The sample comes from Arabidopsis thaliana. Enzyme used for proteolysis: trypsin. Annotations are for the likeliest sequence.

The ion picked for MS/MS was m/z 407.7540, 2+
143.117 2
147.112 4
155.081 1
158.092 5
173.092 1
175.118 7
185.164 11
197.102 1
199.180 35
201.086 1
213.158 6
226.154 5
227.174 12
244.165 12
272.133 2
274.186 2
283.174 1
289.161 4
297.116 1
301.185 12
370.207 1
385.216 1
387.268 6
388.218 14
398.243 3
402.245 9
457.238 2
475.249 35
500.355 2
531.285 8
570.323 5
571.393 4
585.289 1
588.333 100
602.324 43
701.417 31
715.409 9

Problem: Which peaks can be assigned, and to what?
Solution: 147.112 = y1, 155.081 = internal GP, 199.180 = a2, 226.154 = y2-H2O, 227.174 = b2, 244.165 = y2, 283.174 = y3-H2O, 301.185 = y3, 370.207 = y4-H2O, 388.218 = y4, 457.238 = y5-H2O, 475.249 = y5, 570.323 = y6-H2O, 588.333 = y6, 701.417 = y7

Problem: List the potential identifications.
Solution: LLISSGPK
Confidence: 99%
Other candidates: -

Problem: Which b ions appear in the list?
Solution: b2.

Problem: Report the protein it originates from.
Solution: Cleavage and polyadenylation specificity factor subunit 1 (CPSF160, Q9FGR0), residues 1187 to 1194 (not unique: other genes encoding it, 3).